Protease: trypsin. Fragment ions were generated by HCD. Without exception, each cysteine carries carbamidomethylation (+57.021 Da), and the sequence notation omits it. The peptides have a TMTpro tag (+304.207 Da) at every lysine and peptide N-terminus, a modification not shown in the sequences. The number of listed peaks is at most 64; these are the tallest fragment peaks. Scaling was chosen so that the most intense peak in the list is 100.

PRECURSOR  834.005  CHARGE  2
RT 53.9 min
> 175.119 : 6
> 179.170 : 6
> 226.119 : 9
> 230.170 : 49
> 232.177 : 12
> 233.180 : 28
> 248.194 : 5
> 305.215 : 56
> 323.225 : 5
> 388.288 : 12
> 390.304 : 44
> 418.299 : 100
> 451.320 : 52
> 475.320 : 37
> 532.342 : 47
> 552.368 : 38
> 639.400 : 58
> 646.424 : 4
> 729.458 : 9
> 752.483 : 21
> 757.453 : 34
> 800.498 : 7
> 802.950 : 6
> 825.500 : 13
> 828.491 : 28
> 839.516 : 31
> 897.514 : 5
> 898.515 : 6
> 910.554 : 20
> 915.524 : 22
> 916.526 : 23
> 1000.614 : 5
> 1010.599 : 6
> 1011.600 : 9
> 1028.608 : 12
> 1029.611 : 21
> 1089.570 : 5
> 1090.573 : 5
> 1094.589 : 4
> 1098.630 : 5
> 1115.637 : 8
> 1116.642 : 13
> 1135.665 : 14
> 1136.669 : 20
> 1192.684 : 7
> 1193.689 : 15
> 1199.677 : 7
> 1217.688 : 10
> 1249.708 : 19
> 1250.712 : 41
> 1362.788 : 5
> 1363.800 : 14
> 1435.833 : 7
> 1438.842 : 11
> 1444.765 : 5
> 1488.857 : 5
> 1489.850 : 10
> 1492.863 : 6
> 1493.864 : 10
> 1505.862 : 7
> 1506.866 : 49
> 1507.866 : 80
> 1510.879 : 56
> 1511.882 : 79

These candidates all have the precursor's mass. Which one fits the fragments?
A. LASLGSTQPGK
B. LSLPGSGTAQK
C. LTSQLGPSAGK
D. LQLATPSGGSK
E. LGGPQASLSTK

LGGPQASLSTK, candidate E. Ion types: b and y; matched: 3 for A, 4 for B, 3 for C, 3 for D and 17 for E.

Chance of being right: 99%
Labelled peaks: 226.119 (internal-PQ); 305.215 (cleaved tag); 390.304 (a1); 418.299 (b1); 451.320 (y1); 475.320 (b2); 532.342 (b3); 552.368 (y2); 639.400 (y3); 729.458 (a5); 752.483 (y4); 757.453 (b5); 800.498 (a6); 828.491 (b6); 839.516 (y5); 897.514 (b7-H2O); 910.554 (y6); 915.524 (b7); 916.526 (b7 13C); 1000.614 (a8); 1010.599 (b8-H2O); 1028.608 (b8); 1115.637 (b9); 1135.665 (y8); 1192.684 (y9); 1249.708 (y10)